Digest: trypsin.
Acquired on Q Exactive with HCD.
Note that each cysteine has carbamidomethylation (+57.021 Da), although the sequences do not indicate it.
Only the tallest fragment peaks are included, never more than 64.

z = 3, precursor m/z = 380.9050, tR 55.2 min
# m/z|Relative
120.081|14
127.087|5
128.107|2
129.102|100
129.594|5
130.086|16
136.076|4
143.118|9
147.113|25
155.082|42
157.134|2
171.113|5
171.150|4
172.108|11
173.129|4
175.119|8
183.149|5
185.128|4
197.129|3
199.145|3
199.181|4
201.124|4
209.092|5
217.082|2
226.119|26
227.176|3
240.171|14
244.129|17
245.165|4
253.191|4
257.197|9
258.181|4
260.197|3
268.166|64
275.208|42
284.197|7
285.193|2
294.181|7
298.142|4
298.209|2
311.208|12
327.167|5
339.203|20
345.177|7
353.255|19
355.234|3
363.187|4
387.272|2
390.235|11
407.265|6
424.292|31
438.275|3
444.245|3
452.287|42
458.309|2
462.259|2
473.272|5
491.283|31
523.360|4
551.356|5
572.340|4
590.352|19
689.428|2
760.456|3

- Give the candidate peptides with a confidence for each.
  PGLLAVVTDKK - 99%

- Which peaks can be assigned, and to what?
  a2 at 127.087, y1-18 at 129.102, y2-17^2+ at 129.594, y1-17 at 130.086, internal GL-28 at 143.118, y1 at 147.113, b2 at 155.082, internal LA-28 at 157.134, internal GL at 171.113, internal VV-28 at 171.150, internal VT-28 at 173.129, internal LA at 185.128, internal VV at 199.145, internal LL-28 at 199.181, internal VT at 201.124, internal TD at 217.082, internal LL at 227.176, a3 at 240.171, internal DK at 244.129, y2-18 at 257.197, y2-17 at 258.181, b3 at 268.166, y2 at 275.208, internal GLL at 284.197, internal TDK-18 at 327.167, internal TDK at 345.177, internal GLLA at 355.234, y3 at 390.235, a5 at 424.292, internal VTDK at 444.245, b5 at 452.287, y4-18 at 473.272, y4 at 491.283, a6 at 523.360, b6 at 551.356, y5-18 at 572.340, y5 at 590.352, y7 at 760.456

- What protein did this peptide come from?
  Hemin-binding protein B (hbpB, Q73L11), residues 325 to 335.

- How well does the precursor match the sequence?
  +1.5 ppm, based on a calculated m/z of 380.9044.

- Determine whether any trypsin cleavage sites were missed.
  The number of missed sites is 1: after K10.